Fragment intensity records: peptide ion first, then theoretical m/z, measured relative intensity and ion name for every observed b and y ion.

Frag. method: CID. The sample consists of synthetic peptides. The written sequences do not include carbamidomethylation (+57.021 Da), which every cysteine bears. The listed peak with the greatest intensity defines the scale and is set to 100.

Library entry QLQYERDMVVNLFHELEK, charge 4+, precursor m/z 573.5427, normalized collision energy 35
195.1234,1 <y3^2>
219.1185,1 <y5^3>
242.1499,3 <b2>
268.1413,1 <y6^3>
276.1554,1 <y2>
305.8360,1 <y7^3>
328.1741,11 <y5^2>
370.2085,1 <b3>
376.8731,2 <y9^3>
389.2395,4 <y3>
401.7083,10 <y6^2>
409.7114,7 <b6^2>
409.8959,7 <y10^3>
458.2504,23 <y7^2>
467.2249,1 <b7^2>
491.9184,3 <y12^3>
515.2719,15 <y8^2>
518.2820,8 <y4>
532.7451,2 <b8^2>
533.2719,2 <b4>
564.8060,100 <y9^2>
582.2793,2 <b9^2>
591.9629,1 <b14^3>
614.3402,34 <y10^2>
655.3409,31 <y5>
672.6718,4 <b16^3>
679.8605,81 <y11^2>
688.8350,2 <b11^2>
715.6860,17 <b17^3>
737.3740,23 <y12^2>
745.3770,2 <b12^2>
802.4094,19 <y6>
815.4245,1 <y13^2>
818.4155,1 <b6>
879.9458,1 <y14^2>
887.4407,1 <b14^2>
915.4935,4 <y7>
933.4424,1 <b7>
961.4775,1 <y15^2>
1008.5040,1 <b16^2>
1025.5067,1 <y16^2>
1029.5364,3 <y8>
1064.4829,1 <b8>
1082.0488,1 <y17^2>
1128.6047,1 <y9>
1163.5514,1 <b9>
1227.6732,1 <y10>
1262.6198,1 <b10>
1358.7137,1 <y11>

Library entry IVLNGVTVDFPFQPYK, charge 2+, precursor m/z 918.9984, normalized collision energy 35
310.1761,2 <y2>
326.2438,2 <b3>
407.2289,51 <y3>
440.2867,4 <b4>
497.3082,2 <b5>
521.2556,2 <y8^2>
535.2875,4 <y4>
596.3766,14 <b6>
621.3137,1 <y10^2>
682.3559,4 <y5>
697.4243,6 <b7>
699.3586,3 <y12^2>
756.3801,5 <y13^2>
779.4086,85 <y6>
796.4927,19 <b8>
911.5197,7 <b9>
926.4771,24 <y7>
1041.5040,100 <y8>
1058.5880,14 <b10>
1140.5724,32 <y9>
1155.6409,1 <b11>
1241.6201,94 <y10>
1302.7092,3 <b12>
1340.6885,8 <y11>
1397.7100,15 <y12>
1430.7678,23 <b13>
1511.7529,7 <y13>
1527.8206,1 <b14>
1624.8369,3 <y14>
1690.8839,2 <b15>

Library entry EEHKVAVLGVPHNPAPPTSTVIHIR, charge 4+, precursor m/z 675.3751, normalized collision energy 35
213.1346,2 <y3^2>
213.1430,2 <y5^3>
232.1221,1 <b6^3>
246.8255,1 <y6^3>
259.0925,1 <b2>
265.1450,1 <b7^3>
269.6766,5 <y4^2>
288.2030,3 <y2>
302.8396,1 <b8^3>
309.5188,1 <y8^3>
312.1610,1 <b5^2>
319.2108,2 <y5^2>
321.8468,1 <b9^3>
341.8697,1 <y9^3>
347.6796,3 <b6^2>
369.7347,3 <y6^2>
374.2206,1 <y10^3>
387.2205,3 <b11^3>
396.1514,3 <b3>
397.2138,10 <b7^2>
413.2507,3 <y7^2>
425.2619,12 <y3>
430.2506,2 <y12^3>
432.9068,1 <b12^3>
453.7558,4 <b8^2>
463.7745,1 <y8^2>
468.2649,1 <y13^3>
470.9211,4 <b13^3>
482.2665,6 <b9^2>
503.2720,4 <b14^3>
512.3009,5 <y9^2>
513.9512,3 <y14^3>
524.2463,5 <b4>
526.9511,14 <b15^3>
531.8007,6 <b10^2>
538.3460,43 <y4>
546.3021,20 <y15^3>
559.3020,5 <b16^3>
560.8273,91 <y10^2>
579.3250,5 <y16^3>
580.3271,4 <b11^2>
591.6530,2 <b17^3>
596.3458,5 <y11^2>
598.3321,4 <y17^3>
623.3148,11 <b5>
625.3355,8 <b18^3>
636.0268,10 <y18^3>
637.4144,17 <y5>
644.8723,19 <y12^2>
648.8566,12 <b12^2>
654.3462,3 <b19^3>
694.3519,3 <b6>
701.8937,8 <y13^2>
705.8781,12 <b13^2>
721.0515,2 <b21^3>
725.7514,7 <y21^3>
738.4621,11 <y6>
754.4044,3 <b14^2>
758.7462,2 <b22^3>
768.4497,8 <y22^3>
789.9230,100 <b15^2>
793.4203,5 <b7>
804.4325,9 <b23^3>
818.9495,26 <y15^2>
825.4941,10 <y7>
838.4493,6 <b16^2>
842.1272,6 <b24^3>
868.4838,2 <y16^2>
896.9945,6 <y17^2>
906.5043,6 <b8>
926.5418,5 <y8>
963.5258,5 <b9>
981.0156,2 <b19^2>
1003.0707,1 <y19^2>
1023.5945,11 <y9>
1031.5394,5 <b20^2>
1038.5892,1 <y20^2>
1062.5942,15 <b10>
1081.0736,6 <b21^2>
1120.6473,9 <y10>
1137.6157,2 <b22^2>
1191.6844,1 <y11>
1220.7004,1 <y23^2>
1288.7372,1 <y12>
1296.7059,1 <b12>
1402.7802,1 <y13>
1410.7488,1 <b13>
1578.8387,1 <b15>

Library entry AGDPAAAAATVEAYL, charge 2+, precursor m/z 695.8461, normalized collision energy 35
244.0928,4 <b3>
295.1652,18 <y2>
341.1456,4 <b4>
366.2024,13 <y3>
412.1827,14 <b5>
483.2198,26 <b6>
495.2449,44 <y4>
554.2569,98 <b7>
594.3134,37 <y5>
625.2940,100 <b8>
766.3981,97 <y7>
797.3788,20 <b10>
837.4352,85 <y8>
896.4472,47 <b11>
908.4724,28 <y9>
979.5095,17 <y10>
1025.4899,22 <b12>
1050.5466,1 <y11>
1096.5270,70 <b13>
1147.5994,12 <y12>
1259.5902,16 <b14>
1262.6263,1 <y13>
1319.6478,1 <y14>

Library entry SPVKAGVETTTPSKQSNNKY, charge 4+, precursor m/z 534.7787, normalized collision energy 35
182.0812,3 <y1>
185.0921,4 <b2>
242.1499,1 <b5^2>
284.1605,3 <b3>
294.4874,1 <y7^3>
310.1761,1 <y2>
313.1506,2 <y5^2>
320.1949,2 <b7^2>
355.8490,7 <y9^3>
377.1799,1 <y6^2>
384.7162,10 <b8^2>
389.5315,5 <y10^3>
412.2554,3 <b4>
423.2141,1 <y11^3>
424.2191,2 <y3>
435.2400,10 <b9^2>
441.2274,5 <y7^2>
456.8966,5 <y12^3>
461.9208,1 <b14^3>
483.2926,1 <b5>
484.7434,100 <y8^2>
504.6070,7 <b15^3>
532.9337,1 <y14^3>
536.2877,1 <b11^2>
538.2620,1 <y4>
540.3140,1 <b6>
571.6320,1 <b17^3>
583.7936,39 <y10^2>
584.8140,8 <b12^2>
609.6463,1 <b18^3>
618.3182,10 <y17^3>
625.2940,5 <y5>
628.3301,5 <b13^2>
634.3175,25 <y11^2>
639.3824,9 <b7>
683.6919,5 <y19^3>
684.8413,29 <y12^2>
692.3776,1 <b14^2>
749.3626,7 <y13^2>
753.3526,4 <y6>
756.4069,2 <b15^2>
768.4250,8 <b8>
827.4076,1 <y15^2>
856.9443,1 <b17^2>
862.9261,2 <y16^2>
869.4727,6 <b9>
881.4476,2 <y7>
913.9658,1 <b18^2>
926.9736,1 <y17^2>
968.4796,4 <y8>
970.5204,2 <b10>
976.5078,1 <y18^2>
1065.5323,1 <y9>
1071.5681,1 <b11>
1166.5801,1 <y10>
1267.6277,1 <y11>

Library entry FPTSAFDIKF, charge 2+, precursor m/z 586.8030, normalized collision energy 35
166.0863,1 <y1>
245.1284,11 <b2>
294.1812,19 <y2>
346.1761,6 <b3>
407.2653,77 <y3>
414.2185,1 <y7^2>
433.2082,3 <b4>
464.7424,6 <y8^2>
504.2453,33 <b5>
504.2635,33 <b9^2>
513.2687,76 <y9^2>
522.2922,8 <y4>
651.3137,5 <b6>
669.3607,18 <y5>
740.3978,12 <y6>
766.3406,100 <b7>
827.4298,17 <y7>
879.4247,43 <b8>
928.4775,34 <y8>
1007.5197,17 <b9>
1025.5303,7 <y9>

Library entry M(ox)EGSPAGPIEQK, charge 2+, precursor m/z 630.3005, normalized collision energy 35
275.1714,3 <y2>
277.0853,10 <b2>
334.1067,4 <b3>
404.2140,8 <y3>
420.2347,4 <y8^2>
421.1388,31 <b4>
492.2614,1 <y10^2>
517.2980,1 <y4>
518.1915,1 <b5>
556.7828,1 <y11^2>
589.2286,12 <b6>
614.3508,9 <y5>
646.2501,2 <b7>
671.3723,23 <y6>
742.4094,3 <y7>
743.3029,1 <b8>
839.4622,100 <y8>
856.3869,7 <b9>
926.4942,11 <y9>
983.5156,25 <y10>
985.4295,8 <b10>
1112.5582,1 <y11>
1113.4882,5 <b11>

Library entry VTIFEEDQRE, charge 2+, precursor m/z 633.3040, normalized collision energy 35
201.1234,9 <b2>
304.1616,15 <y2>
314.2074,5 <b3>
403.1698,1 <y6^2>
432.2201,31 <y3>
461.2758,14 <b4>
476.7040,8 <y7^2>
533.2460,77 <y8^2>
547.2471,36 <y4>
559.7775,76 <b9^2>
583.7698,10 <y9^2>
590.3184,15 <b5>
676.2897,56 <y5>
719.3610,10 <b6>
805.3323,78 <y6>
834.3880,17 <b7>
952.4007,100 <y7>
962.4465,8 <b8>
1065.4847,38 <y8>
1118.5476,7 <b9>
1166.5323,4 <y9>

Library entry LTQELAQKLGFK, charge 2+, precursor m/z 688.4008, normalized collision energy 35
215.1390,6 <b2>
294.1812,7 <y2>
343.1976,5 <b3>
351.2027,27 <y3>
360.7238,1 <y6^2>
396.2423,3 <y7^2>
452.7844,1 <y8^2>
464.2867,47 <y4>
472.2402,21 <b4>
513.3031,1 <b9^2>
517.3057,5 <y9^2>
581.3350,60 <y10^2>
585.3243,10 <b5>
592.3817,27 <y5>
615.3481,6 <b11^2>
631.8588,67 <y11^2>
656.3614,28 <b6>
720.4403,25 <y6>
784.4199,8 <b7>
791.4774,100 <y7>
904.5615,56 <y8>
912.5149,4 <b8>
1025.5990,36 <b9>
1033.6040,55 <y9>
1082.6205,10 <b10>
1161.6626,16 <y10>
1229.6888,11 <b11>
1262.7103,2 <y11>

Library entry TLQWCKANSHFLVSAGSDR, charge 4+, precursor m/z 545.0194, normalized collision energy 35
175.1190,6 <y1>
189.0926,1 <y3^2>
215.1390,16 <b2>
217.6033,4 <y4^2>
253.1219,9 <y5^2>
290.1459,3 <y2>
296.6379,24 <y6^2>
343.1976,6 <b3>
346.1721,2 <y7^2>
377.1779,15 <y3>
392.5316,1 <y11^3>
409.2049,1 <b6^2>
409.5294,1 <b10^3>
430.5460,4 <y12^3>
434.1994,100 <y4>
454.2250,2 <y13^3>
458.5522,7 <b11^3>
476.2484,2 <y9^2>
496.2469,20 <b12^3>
496.9233,12 <y14^3>
505.2365,24 <y5>
529.2697,42 <b13^3>
529.2769,42 <b4>
550.2668,1 <y15^3>
558.2803,20 <b14^3>
588.2938,3 <y11^2>
592.2686,40 <y6>
612.2933,13 <y16^3>
613.7904,6 <b10^2>
645.3153,9 <y12^2>
668.3195,3 <b18^3>
687.3246,11 <b11^2>
689.3076,1 <b5>
691.3369,10 <y7>
692.6742,12 <y18^3>
743.8666,53 <b12^2>
744.8813,12 <y14^2>
793.4008,86 <b13^2>
804.4210,3 <y8>
817.4025,1 <b6>
824.8967,1 <y15^2>
836.9169,46 <b14^2>
888.4396,2 <b7>
900.9462,3 <b16^2>
944.4622,1 <b17^2>
951.4894,1 <y9>
1002.4825,1 <b8>
1089.5146,1 <b9>
1289.6233,1 <y12>

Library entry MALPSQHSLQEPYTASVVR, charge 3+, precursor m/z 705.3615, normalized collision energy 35
203.0849,1 <b2>
266.1661,1 <y5^2>
274.1874,1 <y2>
316.1689,11 <b3>
373.2558,1 <y3>
383.1892,1 <b7^2>
398.2216,1 <y7^2>
413.2217,1 <b4>
426.7053,1 <b8^2>
446.7480,25 <y8^2>
460.2878,7 <y4>
483.2473,1 <b9^2>
500.2537,1 <b5>
511.2693,5 <y9^2>
531.3250,8 <y5>
547.2766,10 <b10^2>
575.2986,2 <y10^2>
611.7979,20 <b11^2>
628.3123,1 <b6>
632.3726,18 <y6>
660.3243,4 <b12^2>
675.3566,1 <y12^2>
741.8559,5 <b13^2>
743.8860,1 <y13^2>
765.3712,1 <b7>
792.3798,5 <b14^2>
795.4359,6 <y7>
807.9153,1 <y14^2>
827.8983,3 <b15^2>
851.4314,2 <y15^2>
852.4033,1 <b8>
871.4143,2 <b16^2>
892.4887,38 <y8>
899.9578,100 <y16^2>
920.9485,1 <b17^2>
956.4998,16 <y17^2>
965.4873,10 <b9>
970.4827,1 <b18^2>
992.0184,6 <y18^2>
1021.5313,7 <y9>
1093.5459,4 <b10>
1149.5898,1 <y10>
1222.5885,10 <b11>
1262.6740,1 <y11>
1349.7059,1 <y12>
1482.7046,1 <b13>
1486.7649,1 <y13>